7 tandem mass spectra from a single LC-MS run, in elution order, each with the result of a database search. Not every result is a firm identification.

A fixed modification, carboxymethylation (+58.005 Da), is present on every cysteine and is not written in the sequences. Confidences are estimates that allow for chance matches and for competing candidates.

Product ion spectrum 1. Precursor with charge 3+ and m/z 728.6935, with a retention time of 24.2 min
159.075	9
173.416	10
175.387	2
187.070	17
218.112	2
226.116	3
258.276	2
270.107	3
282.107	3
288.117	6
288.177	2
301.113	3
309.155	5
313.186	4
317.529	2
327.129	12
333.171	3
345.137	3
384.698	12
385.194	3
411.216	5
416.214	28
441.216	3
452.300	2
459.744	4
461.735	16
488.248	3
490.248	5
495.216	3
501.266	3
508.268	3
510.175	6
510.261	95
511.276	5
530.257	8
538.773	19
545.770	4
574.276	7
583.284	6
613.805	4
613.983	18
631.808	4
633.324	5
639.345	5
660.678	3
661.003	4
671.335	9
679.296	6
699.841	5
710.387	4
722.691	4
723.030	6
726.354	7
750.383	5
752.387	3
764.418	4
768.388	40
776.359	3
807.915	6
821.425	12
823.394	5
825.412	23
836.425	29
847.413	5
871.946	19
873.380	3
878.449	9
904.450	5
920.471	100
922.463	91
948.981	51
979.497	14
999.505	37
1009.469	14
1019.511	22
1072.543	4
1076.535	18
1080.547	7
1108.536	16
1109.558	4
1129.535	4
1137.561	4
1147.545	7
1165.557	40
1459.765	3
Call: GETGPAGRPGEVGPPGPP[Oxidation]GPAGEK
Assignment confidence: leaning, 70%
Competing matches: something else (doubtful, 30%)
Neutral mass: 2183.059 Da
Peak annotations: 920.471: y20++, 510.261: y11++, 922.463: y10, 948.981: y21++, 768.388: y8, 1165.557: b13, 999.505: y22++, 836.425: y18++, 825.412: y9, 1019.511: y11, 871.946: y19++, 538.773: y12++, 1076.535: y12, 187.070: b2, 1108.536: b12, 461.735: y10++, 1009.469: b11, 384.698: y8++, 327.129: b4-H2O, 159.075: a2, 671.335: y7, 530.257: y12-NH3++, 1147.545: b13-H2O, 726.354: b8, 1080.547: a12, 574.276: b13-H2O++, 583.284: b13++, 723.030: prec-H2O+++ iso1, 288.117: b3, 807.915: y17++, 699.841: b16-H2O++, 750.383: y8-H2O, 904.450: y10-H2O, 309.155: GPPG internal, 631.808: b14++, 722.691: prec-H2O+++, 1137.561: a13, 545.770: b12-H2O++, 501.266: y5, 270.107: b3-H2O, 495.216: b6-H2O, 226.116: GPA internal, 345.137: b4

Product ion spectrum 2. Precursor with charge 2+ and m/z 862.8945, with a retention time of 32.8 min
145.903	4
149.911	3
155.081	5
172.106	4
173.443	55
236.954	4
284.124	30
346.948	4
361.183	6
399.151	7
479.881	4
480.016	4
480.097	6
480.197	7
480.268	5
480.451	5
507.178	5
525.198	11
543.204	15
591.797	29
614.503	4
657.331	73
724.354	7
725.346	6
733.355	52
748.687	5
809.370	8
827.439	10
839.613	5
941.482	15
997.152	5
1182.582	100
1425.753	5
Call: DGSPGEP[Oxidation]GANGLPGAAGER
Assignment confidence: tentative, 40%
Competing matches: something else (tentative, 60%)
Neutral mass: 1723.774 Da
Peak annotations: 1182.582: y13, 657.331: y7, 733.355: y16++, 284.124: PGE internal, 591.797: y13++, 543.204: b6, 941.482: y10, 525.198: b6-H2O, 827.439: y9, 724.354: y16-H2O++, 361.183: y3, 155.081: PG internal

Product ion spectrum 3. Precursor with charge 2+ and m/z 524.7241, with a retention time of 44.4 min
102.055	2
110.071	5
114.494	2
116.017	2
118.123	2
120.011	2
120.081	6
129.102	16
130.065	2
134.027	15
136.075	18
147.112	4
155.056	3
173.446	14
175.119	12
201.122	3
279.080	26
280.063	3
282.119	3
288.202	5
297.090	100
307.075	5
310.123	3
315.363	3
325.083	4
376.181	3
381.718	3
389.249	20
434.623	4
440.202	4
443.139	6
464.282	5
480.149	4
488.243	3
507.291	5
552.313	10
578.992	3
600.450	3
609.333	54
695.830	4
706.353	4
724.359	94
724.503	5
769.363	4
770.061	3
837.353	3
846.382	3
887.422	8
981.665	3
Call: CYDGYTLR
Assignment confidence: confident, 99%
Mods: only the fixed ones | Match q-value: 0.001 | Neutral mass: 1047.434 Da
Peak annotations: 297.090: a2, 724.359: y6, 609.333: y5, 389.249: y3, 136.075: immonium Y, 134.027: a1, 175.119: y1, 552.313: y4, 887.422: y7, 288.202: y2, 307.075: b2-H2O, 706.353: y6-H2O, 325.083: b2

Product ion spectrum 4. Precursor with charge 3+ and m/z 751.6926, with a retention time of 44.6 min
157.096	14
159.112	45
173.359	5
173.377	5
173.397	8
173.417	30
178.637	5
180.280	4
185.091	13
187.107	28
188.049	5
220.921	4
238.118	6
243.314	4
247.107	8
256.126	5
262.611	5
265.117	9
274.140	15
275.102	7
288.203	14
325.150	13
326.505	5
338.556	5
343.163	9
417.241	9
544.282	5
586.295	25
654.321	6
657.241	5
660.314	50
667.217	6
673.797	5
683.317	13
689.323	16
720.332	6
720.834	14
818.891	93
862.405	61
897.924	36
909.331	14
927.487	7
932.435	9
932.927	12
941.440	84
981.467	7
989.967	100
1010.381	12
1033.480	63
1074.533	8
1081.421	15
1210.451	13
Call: SVSPSASPVVCYQSNRDELR selected as M+1
Assignment confidence: fairly confident, 90%
Mods: only the fixed ones | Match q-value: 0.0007 | Neutral mass: 2252.056 Da (M+1 peak)
Peak annotations: 989.967: y17++, 818.891: y13++, 941.440: y16++, 1033.480: y18++, 862.405: y14++, 660.314: y17+++, 159.112: a2, 897.924: y15++, 187.107: b2, 689.323: y18+++, 274.140: b3, 157.096: SP-CO internal, 720.834: y11++, 288.203: y2, 185.091: SP internal, 932.927: y16-NH3++, 932.435: y16-H2O++, 417.241: y3, 343.163: SPSA internal, 256.126: b3-H2O

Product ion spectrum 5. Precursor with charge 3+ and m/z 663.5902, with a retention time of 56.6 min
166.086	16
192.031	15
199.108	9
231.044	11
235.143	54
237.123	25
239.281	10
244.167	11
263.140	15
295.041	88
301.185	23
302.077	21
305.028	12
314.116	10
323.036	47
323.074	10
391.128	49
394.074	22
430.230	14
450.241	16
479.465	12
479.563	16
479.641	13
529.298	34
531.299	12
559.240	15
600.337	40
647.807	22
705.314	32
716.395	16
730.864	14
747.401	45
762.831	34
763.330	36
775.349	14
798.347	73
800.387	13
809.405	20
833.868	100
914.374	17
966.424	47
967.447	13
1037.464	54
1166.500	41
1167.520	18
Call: not identified
Neutral mass: 1987.749 Da

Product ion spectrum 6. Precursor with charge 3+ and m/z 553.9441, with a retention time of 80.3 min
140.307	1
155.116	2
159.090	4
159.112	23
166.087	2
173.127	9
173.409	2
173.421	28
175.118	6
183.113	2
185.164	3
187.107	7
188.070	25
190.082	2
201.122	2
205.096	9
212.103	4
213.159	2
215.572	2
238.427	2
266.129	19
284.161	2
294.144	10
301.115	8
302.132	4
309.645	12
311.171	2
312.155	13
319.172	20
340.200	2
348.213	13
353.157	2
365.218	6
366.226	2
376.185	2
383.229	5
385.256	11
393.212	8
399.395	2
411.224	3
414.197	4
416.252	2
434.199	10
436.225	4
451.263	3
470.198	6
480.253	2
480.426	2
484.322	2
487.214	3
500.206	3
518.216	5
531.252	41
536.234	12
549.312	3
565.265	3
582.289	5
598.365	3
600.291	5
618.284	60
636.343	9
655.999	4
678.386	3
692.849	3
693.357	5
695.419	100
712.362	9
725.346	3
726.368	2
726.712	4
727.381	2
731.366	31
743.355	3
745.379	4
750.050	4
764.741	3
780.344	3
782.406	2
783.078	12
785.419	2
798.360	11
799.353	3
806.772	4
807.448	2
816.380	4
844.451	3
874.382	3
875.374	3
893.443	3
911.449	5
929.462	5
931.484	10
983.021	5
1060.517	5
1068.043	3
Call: SVN[Deamidated]GQIESLISPDGSR
Assignment confidence: confident, 98%
Mods: deamidation on N3 | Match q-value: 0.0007 | Neutral mass: 1658.810 Da
Peak annotations: 618.284: y6, 531.252: y5, 731.366: y7, 159.112: a2, 319.172: y3, 266.129: y5++, 309.645: y6++, 798.360: b8-H2O, 931.484: y9, 434.199: y4, 301.115: N[Deamidated]GQ internal, 187.107: b2, 175.118: y1, 929.462: b9, 582.289: b6-H2O, 911.449: b9-H2O, 1060.517: y10, 302.132: b3, 414.197: N[Deamidated]GQI internal, 816.380: b8, 799.353: b8-NH3, 844.451: y8, 487.214: b5

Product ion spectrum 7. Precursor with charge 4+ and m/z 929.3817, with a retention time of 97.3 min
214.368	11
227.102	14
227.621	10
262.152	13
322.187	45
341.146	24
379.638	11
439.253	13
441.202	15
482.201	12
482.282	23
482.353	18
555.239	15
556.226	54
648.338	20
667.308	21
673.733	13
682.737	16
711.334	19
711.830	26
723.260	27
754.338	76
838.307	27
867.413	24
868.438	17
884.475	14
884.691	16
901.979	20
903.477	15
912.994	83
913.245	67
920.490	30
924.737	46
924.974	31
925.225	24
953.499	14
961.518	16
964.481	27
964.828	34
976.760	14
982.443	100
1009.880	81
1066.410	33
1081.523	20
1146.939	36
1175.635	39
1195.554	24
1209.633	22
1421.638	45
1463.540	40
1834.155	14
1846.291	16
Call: GDACKDDFDHDSVPDIDDICPENVDISETDFR selected as M+1
Assignment confidence: fairly confident, 90%
Mods: only the fixed ones | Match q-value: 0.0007 | Neutral mass: 3713.498 Da (M+1 peak)
Peak annotations: 982.443: y8, 1009.880: b18++, 754.338: y6, 556.226: PDIDD internal, 322.187: y2, 1421.638: y12, 1463.540: b13, 1146.939: b20++, 1066.410: b19++, 723.260: b13-H2O++, 838.307: b15++, 711.830: y12++ iso1, 1195.554: y10, 867.413: y7, 341.146: PEN internal, 667.308: y5, 1081.523: y9, 711.334: y12++, 682.737: b12++, 555.239: PENVD internal, 227.102: PE internal, 673.733: b12-H2O++

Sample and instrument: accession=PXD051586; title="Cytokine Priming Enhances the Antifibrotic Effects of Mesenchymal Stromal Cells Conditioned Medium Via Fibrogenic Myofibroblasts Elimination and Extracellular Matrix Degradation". Source organism: Homo sapiens. The study tests whether conditioned medium from human adipose-derived mesenchymal stromal cells promotes fibrosis resolution in vitro, and whether cytokine priming of the cells enhances this effect. The secreted proteome of resting and cytokine-primed stromal cell conditioned medium from four donors was profiled by label-free LC-MS/MS. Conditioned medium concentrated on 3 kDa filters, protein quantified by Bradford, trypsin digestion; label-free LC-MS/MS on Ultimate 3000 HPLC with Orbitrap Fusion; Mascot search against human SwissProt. Experimental condition: strain: adipose-derived mesenchymal stromal cells; material: conditioned medium; treatment: none (resting); extract: proteins retained on 3 kDa filter. Enzyme: trypsin. Source instrument: Orbitrap Fusion.